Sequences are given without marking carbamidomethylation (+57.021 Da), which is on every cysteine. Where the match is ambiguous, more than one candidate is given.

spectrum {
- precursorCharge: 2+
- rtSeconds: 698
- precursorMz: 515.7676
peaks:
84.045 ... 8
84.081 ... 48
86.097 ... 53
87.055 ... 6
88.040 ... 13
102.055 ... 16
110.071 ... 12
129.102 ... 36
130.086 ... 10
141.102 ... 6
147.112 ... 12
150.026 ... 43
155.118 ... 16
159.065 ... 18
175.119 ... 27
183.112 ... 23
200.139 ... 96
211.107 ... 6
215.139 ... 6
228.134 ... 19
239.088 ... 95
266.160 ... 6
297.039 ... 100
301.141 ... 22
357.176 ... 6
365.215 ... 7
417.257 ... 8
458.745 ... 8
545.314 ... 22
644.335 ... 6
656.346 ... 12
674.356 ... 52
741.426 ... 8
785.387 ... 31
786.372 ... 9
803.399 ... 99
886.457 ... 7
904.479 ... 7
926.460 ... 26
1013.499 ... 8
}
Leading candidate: NLEEQNKR, confident
PTMs: none; Chemical formula: C41H71N15O16; Theoretical neutral mass: 1029.5203 Da; Error: +0.3 ppm; Intensity explained: 52%; Bond coverage: 6 of 7; Neutral mass: 1029.521 Da; Stretches of unproven order: N6-K7
Explained peaks:
175.119 y1 +R
417.257 y3 +NK
545.314 y4 +Q
674.356 y5 +E
803.399 y6 +E
458.745 y7++ +L
228.134 b2 +NL
357.176 b3 +E
656.346 y5-H2O
785.387 y6-H2O
786.372 y6-NH3
211.107 b2-NH3
87.055 a1
200.139 a2
84.045 E-H2O immonium
84.081 K-NH3 immonium
86.097 L/I immonium
102.055 E immonium

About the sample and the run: Species sampled: Schistosoma mansoni. Digestion protease: trypsin.